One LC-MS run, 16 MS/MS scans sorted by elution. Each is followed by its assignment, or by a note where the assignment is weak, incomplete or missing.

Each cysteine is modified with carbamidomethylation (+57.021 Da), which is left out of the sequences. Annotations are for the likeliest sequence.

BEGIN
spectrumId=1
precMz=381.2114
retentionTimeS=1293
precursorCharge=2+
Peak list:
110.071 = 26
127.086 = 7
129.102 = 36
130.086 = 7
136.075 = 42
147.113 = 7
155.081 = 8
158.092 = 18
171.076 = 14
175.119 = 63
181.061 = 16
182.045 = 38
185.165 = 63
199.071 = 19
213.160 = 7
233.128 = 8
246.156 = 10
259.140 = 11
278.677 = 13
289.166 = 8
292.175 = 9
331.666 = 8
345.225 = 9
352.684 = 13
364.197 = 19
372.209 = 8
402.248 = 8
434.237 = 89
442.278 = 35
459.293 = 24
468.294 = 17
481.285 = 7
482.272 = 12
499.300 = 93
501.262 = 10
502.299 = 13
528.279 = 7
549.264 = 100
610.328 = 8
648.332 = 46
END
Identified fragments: y1+ (175.12) | y4+ (434.24) | y5+ (549.26) | y6+ (648.33) | b2+ (213.16) | y1-NH3+ (158.09) | y2-NH3+ (259.14) | a2+ (185.17) | p-H2O++ (372.21)
Interpretation: IVDTGTR
Match probability: 95%
Other candidates: none found
Monoisotopic mass: 760.4079 Da; Mass error: +0.4 ppm; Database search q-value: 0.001

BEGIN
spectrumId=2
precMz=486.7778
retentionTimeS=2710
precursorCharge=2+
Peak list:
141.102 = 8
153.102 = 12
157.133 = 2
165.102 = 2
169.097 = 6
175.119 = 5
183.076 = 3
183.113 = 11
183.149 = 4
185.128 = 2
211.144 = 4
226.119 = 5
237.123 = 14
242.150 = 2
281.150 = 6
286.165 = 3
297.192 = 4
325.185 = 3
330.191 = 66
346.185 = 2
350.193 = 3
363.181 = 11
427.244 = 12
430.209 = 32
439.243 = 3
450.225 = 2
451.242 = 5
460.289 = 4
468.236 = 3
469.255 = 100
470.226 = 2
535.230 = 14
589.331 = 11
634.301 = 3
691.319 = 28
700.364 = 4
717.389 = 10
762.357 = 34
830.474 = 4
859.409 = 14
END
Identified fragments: y1+ (175.12) | y4+ (460.29) | y5+ (589.33) | y6+ (717.39) | y7+ (830.47) | y5-H2O++ (286.17) | y6-NH3+ (700.36) | y6-H2O++ (350.19)
Interpretation: AALQETIAR
Match probability: 90%
Other candidates: none found
Monoisotopic mass: 971.5400 Da; Mass error: +1.1 ppm; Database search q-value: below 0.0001
Looks chimeric with: IPAGVGDGMR, charge 2, m/z 486.75; its peaks: b2+ (211.14) | y3+ (363.18) | y5+ (535.23) | y6+ (634.30) | y7+ (691.32) | y8+ (762.36) | y9+ (859.41)

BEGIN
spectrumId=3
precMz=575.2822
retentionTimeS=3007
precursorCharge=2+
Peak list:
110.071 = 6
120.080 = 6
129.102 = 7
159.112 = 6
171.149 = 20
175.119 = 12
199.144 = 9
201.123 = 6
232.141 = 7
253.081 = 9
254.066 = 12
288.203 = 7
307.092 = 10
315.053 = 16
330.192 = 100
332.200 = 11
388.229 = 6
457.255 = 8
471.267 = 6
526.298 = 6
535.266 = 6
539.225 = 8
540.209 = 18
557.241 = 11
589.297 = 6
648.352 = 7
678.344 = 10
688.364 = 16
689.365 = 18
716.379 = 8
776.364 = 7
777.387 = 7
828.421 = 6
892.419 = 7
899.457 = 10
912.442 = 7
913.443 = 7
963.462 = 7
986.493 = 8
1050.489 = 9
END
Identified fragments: y1+ (175.12) | y4+ (388.23) | y5+ (535.27) | y6+ (648.35) | y7+ (777.39) | y8+ (892.42) | y9+ (963.46) | y10+ (1050.49) | y5-CH4SO+ (471.27) | y8-CH4SO+ (828.42) | y9-CH4SO+ (899.46) | y10-CH4SO+ (986.49) | a2+ (159.11)
Interpretation: VSADELM[+15.9949]AAAR
Match probability: 90%
Other candidates: none found
Monoisotopic mass: 1148.5496 Da; Mass error: +0.2 ppm; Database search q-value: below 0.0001

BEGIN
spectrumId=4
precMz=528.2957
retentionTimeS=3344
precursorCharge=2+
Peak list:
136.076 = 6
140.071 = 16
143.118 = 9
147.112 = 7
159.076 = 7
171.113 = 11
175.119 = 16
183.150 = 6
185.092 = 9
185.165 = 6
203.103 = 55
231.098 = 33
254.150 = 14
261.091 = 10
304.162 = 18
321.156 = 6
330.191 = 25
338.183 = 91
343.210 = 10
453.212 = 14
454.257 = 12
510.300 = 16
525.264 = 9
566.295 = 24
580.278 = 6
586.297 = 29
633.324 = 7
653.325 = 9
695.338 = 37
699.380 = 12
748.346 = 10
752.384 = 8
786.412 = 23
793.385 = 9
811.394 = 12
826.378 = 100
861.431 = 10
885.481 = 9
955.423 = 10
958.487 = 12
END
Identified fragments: y1+ (175.12) | y3+ (343.21) | y6+ (586.30) | y7+ (699.38) | y8+ (786.41) | y9+ (885.48) | b2+ (171.11) | a2+ (143.12)
Interpretation: VAVSLGADAPR
Match probability: 99%
Other candidates: none found
Monoisotopic mass: 1054.5771 Da; Mass error: -0.2 ppm; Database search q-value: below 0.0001
Looks chimeric with: TEMELDYR, charge 2, m/z 528.74; its peaks: b2+ (231.10) | y2+ (338.18) | y3+ (453.21) | y4+ (566.30) | y5+ (695.34) | y6+ (826.38) | y7+ (955.42)

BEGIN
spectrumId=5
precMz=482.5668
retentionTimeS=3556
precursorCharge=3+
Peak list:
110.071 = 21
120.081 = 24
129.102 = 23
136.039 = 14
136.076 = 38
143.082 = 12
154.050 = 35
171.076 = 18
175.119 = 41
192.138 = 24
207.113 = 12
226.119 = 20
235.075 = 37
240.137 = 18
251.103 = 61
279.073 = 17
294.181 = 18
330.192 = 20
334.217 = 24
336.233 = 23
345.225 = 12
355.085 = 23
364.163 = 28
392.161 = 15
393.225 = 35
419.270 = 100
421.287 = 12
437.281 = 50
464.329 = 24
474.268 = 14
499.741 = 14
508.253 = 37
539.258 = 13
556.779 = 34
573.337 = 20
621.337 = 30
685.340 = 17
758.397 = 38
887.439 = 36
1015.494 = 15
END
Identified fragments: y1+ (175.12) | y3+ (393.23) | y4+ (508.25) | y5+ (621.34) | y6+ (758.40) | y7+ (887.44) | y8+ (1015.49) | y9++ (556.78) | b2+ (235.08) | y8-NH3++ (499.74) | b2-CH4SO+ (171.08) | imm. H (110.07) | imm. F (120.08)
Interpretation: SM[+15.9949]VPQEHLDFAR
Match probability: 99%
Other candidates: none found
Monoisotopic mass: 1444.6769 Da; Mass error: +1.2 ppm; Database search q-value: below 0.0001

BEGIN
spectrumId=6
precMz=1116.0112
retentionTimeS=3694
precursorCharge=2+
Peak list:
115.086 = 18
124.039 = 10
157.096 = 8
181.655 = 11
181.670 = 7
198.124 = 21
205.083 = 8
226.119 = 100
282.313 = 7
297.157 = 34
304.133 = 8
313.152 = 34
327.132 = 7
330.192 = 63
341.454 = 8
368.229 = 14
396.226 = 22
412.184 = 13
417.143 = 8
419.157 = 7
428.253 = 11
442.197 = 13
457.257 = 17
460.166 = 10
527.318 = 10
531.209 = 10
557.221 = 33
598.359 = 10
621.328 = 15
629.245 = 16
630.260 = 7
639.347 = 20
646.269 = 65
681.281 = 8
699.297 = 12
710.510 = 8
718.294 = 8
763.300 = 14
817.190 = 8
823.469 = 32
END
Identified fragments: y2+ (205.08) | y6+ (646.27) | b2+ (157.10) | b3+ (304.13) | b7+ (763.30) | y5-H2O+ (531.21) | y6-NH3+ (629.25) | y7-H2O+ (699.30) | b6-H2O+ (630.26) | internal PQA (297.16) | internal PQS (313.15) | internal NDP (327.13) | internal PQAV (396.23) | internal DPQA (412.18) | internal KDLA (428.25) | internal PQSE (442.20) | internal TEND (460.17) | internal PQSED (557.22) | internal PQAVKD (639.35)
Interpretation: VGM[+15.9949]TENDPQAVKDLAPQSEDA
Match probability: 90%
Other candidates: none found
Monoisotopic mass: 2230.0060 Da; Mass error: +0.8 ppm; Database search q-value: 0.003

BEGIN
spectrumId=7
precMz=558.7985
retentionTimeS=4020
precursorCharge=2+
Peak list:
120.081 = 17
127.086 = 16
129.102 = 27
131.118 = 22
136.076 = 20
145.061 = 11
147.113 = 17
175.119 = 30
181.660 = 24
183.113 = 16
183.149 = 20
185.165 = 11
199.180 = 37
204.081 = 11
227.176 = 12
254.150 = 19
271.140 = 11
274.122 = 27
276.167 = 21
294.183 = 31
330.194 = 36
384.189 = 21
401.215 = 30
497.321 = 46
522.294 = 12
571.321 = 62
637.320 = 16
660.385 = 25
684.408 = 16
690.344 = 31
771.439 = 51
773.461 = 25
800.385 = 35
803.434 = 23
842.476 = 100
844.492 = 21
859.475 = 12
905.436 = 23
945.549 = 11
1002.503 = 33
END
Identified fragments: y1+ (175.12) | y3+ (401.22) | y5+ (571.32) | y6+ (684.41) | y7+ (771.44) | y8+ (842.48) | y9+ (1002.50) | b2+ (274.12) | y3-NH3+ (384.19)
Interpretation: ICASLGLPER picked at isotope +1
Match probability: 90%
Other candidates: none found
Monoisotopic mass: 1114.5805 Da

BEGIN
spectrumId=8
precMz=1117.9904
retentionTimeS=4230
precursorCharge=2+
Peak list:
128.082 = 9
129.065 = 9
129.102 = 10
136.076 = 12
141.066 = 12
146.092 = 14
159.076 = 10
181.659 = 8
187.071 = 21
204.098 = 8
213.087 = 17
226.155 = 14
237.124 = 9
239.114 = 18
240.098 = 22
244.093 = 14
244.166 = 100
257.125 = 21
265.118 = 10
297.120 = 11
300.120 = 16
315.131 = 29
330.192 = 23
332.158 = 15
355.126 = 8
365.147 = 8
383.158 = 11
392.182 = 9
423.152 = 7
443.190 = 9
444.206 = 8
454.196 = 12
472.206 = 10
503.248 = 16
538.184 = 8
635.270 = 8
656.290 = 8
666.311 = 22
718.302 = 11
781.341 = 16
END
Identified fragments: y2+ (244.17) | y5+ (503.25) | y6+ (666.31) | y7+ (781.34) | b2+ (187.07) | b3+ (315.13) | b4+ (443.19) | y1-H2O+ (129.10) | y2-H2O+ (226.16) | b3-H2O+ (297.12) | a2+ (159.08) | internal PD (213.09) | internal YT-CO (237.12) | internal DQ (244.09) | internal QQ (257.13) | internal YT (265.12) | internal PDS (300.12) | internal YID (392.18) | internal DYGS (423.15) | internal PDSTA (472.21) | internal PDSTAY (635.27) | imm. Y (136.08)
Interpretation: ADQQPDSTAYTYIDYGSDPK
Match probability: 90%
Other candidates: none found
Monoisotopic mass: 2233.9651 Da; Mass error: +0.5 ppm; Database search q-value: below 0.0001

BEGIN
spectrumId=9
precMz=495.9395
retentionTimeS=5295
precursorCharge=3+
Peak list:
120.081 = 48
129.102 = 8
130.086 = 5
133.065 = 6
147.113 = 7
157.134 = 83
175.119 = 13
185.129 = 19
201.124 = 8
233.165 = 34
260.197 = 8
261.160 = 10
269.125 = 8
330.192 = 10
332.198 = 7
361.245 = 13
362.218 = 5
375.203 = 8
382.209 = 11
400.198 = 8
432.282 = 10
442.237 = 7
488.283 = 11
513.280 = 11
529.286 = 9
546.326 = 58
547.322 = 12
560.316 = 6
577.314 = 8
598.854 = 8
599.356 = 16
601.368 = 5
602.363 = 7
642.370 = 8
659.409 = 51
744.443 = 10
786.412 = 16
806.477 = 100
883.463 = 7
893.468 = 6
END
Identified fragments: y1+ (175.12) | y4+ (488.28) | y5+ (601.37) | b3+ (400.20) | b4+ (513.28)
Interpretation: RNELVDGTIEAIR
Match probability: 90%
Other candidates: none found
Monoisotopic mass: 1484.7947 Da; Mass error: +1.3 ppm; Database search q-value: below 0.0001
Looks chimeric with: ALFINATLK, charge 2, m/z 495.80; its peaks: y1+ (147.11) | b2+ (185.13) | y2+ (260.20) | b3+ (332.20) | y3+ (361.25) | y4+ (432.28) | y5+ (546.33) | y6+ (659.41) | y7+ (806.48)

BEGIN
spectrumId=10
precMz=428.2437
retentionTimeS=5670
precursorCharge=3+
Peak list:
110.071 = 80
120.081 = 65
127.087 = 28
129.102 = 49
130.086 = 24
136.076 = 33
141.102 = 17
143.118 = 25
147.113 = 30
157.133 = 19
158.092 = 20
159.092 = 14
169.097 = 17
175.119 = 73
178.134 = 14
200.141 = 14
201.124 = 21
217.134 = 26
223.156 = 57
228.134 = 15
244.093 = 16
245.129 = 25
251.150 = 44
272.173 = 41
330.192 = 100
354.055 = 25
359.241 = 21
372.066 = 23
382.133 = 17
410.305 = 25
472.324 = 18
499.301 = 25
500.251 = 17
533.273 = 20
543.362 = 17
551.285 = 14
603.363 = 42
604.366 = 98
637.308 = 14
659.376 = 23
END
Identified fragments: y1+ (147.11) | y1-H2O+ (129.10) | y1-NH3+ (130.09) | b2-NH3+ (169.10) | imm. H (110.07) | imm. F (120.08)
Interpretation: KGPFVDEHLLK
Match probability: 60%
Other candidates: none found

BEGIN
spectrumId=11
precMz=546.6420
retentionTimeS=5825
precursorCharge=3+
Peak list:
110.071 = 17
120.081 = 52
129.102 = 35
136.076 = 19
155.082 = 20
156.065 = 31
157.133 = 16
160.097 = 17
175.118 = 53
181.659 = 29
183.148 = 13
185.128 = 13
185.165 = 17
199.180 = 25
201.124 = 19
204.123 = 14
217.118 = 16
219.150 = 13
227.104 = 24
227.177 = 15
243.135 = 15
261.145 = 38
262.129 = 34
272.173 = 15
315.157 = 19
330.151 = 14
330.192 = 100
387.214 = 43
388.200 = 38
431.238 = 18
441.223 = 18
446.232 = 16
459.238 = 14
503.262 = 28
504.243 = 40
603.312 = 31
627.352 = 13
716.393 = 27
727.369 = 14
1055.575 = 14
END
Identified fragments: y4+ (504.24) | y5+ (603.31) | y6+ (716.39) | y9+ (1055.58) | b2+ (227.18) | y1-H2O+ (129.10) | a2+ (199.18)
Interpretation: LIDLGAPEIIVNNEK
Match probability: 90%
Other candidates: none found
Monoisotopic mass: 1636.9036 Da; Mass error: +0.4 ppm; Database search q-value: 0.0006

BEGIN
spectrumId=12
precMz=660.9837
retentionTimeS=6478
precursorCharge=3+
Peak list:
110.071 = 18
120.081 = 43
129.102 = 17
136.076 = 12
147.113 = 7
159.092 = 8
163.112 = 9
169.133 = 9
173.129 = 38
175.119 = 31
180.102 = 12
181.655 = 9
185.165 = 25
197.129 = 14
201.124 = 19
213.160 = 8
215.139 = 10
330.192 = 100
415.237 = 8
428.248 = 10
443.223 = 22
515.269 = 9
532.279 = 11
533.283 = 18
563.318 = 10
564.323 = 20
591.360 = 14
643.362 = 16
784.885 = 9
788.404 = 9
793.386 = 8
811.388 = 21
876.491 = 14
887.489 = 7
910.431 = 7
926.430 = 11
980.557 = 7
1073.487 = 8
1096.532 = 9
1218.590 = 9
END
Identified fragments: y1+ (175.12) | y7+ (887.49) | y10+ (1218.59) | b2+ (201.12) | a2+ (173.13) | imm. H (110.07) | imm. Y (136.08)
Interpretation: ISMASMAAAEMGHYELLR
Match probability: 60%
Other candidates: none found

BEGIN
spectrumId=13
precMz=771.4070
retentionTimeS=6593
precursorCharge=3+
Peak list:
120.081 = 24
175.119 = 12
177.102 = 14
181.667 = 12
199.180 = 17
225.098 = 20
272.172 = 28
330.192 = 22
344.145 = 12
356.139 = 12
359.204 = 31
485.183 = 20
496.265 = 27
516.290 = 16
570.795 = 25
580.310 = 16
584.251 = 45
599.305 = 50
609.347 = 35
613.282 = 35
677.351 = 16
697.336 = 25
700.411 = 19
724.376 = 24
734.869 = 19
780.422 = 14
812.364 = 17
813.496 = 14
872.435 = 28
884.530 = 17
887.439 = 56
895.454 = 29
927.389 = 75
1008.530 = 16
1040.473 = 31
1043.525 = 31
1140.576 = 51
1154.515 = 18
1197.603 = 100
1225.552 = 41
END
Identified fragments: y1+ (175.12) | y4+ (580.31) | y6+ (780.42) | y7+ (895.45) | y8+ (1008.53) | y18++ (1043.53) | y8-NH3++ (496.27) | a2+ (199.18)
Interpretation: ILTAEEAKDYGIIDTVLEYR
Match probability: 90%
Other candidates: none found
Monoisotopic mass: 2311.1947 Da; Mass error: +1.9 ppm; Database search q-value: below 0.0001
Looks chimeric with: SHMEVLDDLNAIGFANGVGPGVYDIHSPR, charge 4, m/z 770.88; its peaks: b2+ (225.10) | y2+ (272.17) | b3+ (356.14) | y3+ (359.20) | b4+ (485.18) | b5+ (584.25) | y5+ (609.35) | b6+ (697.34) | y6+ (724.38) | b7+ (812.36) | y7+ (887.44) | b8+ (927.39) | b9+ (1040.47) | y10+ (1140.58) | b10+ (1154.52) | y11+ (1197.60) | b11+ (1225.55)

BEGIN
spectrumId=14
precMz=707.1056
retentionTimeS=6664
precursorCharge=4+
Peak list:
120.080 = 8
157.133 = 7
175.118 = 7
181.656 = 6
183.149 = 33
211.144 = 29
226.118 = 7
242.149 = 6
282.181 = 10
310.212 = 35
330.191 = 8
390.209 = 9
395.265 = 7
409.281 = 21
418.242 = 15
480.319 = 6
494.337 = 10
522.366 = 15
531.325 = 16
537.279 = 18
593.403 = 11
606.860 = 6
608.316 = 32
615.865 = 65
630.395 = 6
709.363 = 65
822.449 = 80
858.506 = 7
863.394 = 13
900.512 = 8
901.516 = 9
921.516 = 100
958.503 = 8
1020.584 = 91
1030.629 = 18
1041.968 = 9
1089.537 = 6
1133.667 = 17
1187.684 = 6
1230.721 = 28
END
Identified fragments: y1+ (175.12) | y4+ (418.24) | y5+ (531.33) | y6+ (630.40) | y8+ (858.51) | b16++ (863.39) | b19++ (1041.97) | imm. F (120.08)
Interpretation: IFGPGGHKLDDDTEDQIEDLVLGVSR
Match probability: 90%
Other candidates: none found
Monoisotopic mass: 2824.3879 Da; Mass error: +1.9 ppm; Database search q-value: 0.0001
Looks chimeric with: IAPIVVLTAFSQR, charge 2, m/z 707.93; its peaks: b3+ (282.18) | y3+ (390.21) | b4+ (395.27) | b5+ (494.34) | y4+ (537.28) | b6+ (593.40) | y5+ (608.32) | y6+ (709.36) | y7+ (822.45) | y8+ (921.52) | y9+ (1020.58) | y10+ (1133.67) | y11+ (1230.72)

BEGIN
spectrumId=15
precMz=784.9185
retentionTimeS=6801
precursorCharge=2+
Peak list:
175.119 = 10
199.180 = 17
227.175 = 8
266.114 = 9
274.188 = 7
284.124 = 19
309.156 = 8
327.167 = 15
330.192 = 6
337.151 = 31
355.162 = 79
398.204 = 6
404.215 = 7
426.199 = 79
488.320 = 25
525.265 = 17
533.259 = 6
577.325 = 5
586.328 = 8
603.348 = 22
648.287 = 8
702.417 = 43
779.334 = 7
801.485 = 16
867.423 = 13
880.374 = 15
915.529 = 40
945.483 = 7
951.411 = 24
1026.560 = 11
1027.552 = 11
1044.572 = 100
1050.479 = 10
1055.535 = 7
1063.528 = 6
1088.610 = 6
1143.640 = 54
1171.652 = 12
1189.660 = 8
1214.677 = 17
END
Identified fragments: y1+ (175.12) | y2+ (274.19) | y4+ (488.32) | y5+ (603.35) | y6+ (702.42) | y7+ (801.49) | y8+ (915.53) | y9+ (1044.57) | y10+ (1143.64) | y11+ (1214.68) | b3+ (284.12) | b4+ (355.16) | b5+ (426.20) | b6+ (525.27) | b9+ (867.42) | y9-H2O+ (1026.56) | y9-NH3+ (1027.55) | b3-H2O+ (266.11) | b4-H2O+ (337.15) | a4+ (327.17) | a5+ (398.20)
Interpretation: [-17.0265]-QATAAVENVVDTIVR
Match probability: 99%
Other candidates: none found
Monoisotopic mass: 1567.8206 Da; Mass error: +1.2 ppm; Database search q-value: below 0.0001
Looks chimeric with: ILTEANHPLVTLVATMDEAADK, charge 3, m/z 784.74; its peaks: b2+ (227.18) | y4+ (404.22) | y5+ (533.26) | y6+ (648.29) | y8+ (880.37) | y9+ (951.41) | y10+ (1050.48) | b10+ (1088.61) | b11+ (1189.66)

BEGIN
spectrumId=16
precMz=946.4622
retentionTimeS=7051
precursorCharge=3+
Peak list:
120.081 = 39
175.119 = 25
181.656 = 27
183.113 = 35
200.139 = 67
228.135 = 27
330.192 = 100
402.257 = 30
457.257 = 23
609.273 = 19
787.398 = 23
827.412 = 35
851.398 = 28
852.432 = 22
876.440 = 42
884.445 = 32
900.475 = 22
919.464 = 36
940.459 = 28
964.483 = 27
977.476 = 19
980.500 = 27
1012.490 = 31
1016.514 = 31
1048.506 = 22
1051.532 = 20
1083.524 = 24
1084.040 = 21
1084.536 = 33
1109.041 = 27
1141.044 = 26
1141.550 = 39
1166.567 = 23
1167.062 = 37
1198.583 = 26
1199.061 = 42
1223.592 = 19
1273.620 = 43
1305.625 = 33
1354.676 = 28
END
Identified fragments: y1+ (175.12) | y3+ (402.26) | y18++ (1012.49) | y20++ (1083.52) | y21++ (1141.04) | y24++ (1305.63) | b2+ (228.14) | y11-NH3+ (1273.62) | y20-CH4SO++ (1051.53) | y21-CH4SO++ (1109.04) | a2+ (200.14) | p-H2O+++ (940.46) | imm. F (120.08) | y21++ 13C (1141.55)
Interpretation: QVTLDDAAAADELFSILM[+15.9949]GEDVDARR
Match probability: 60%
Other candidates: none found

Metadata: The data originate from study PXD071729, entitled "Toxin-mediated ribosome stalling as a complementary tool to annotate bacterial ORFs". The sample under study is from Mycobacterium tuberculosis H37Rv. Peptides were generated by digestion with trypsin. Analysis was carried out on Orbitrap Eclipse.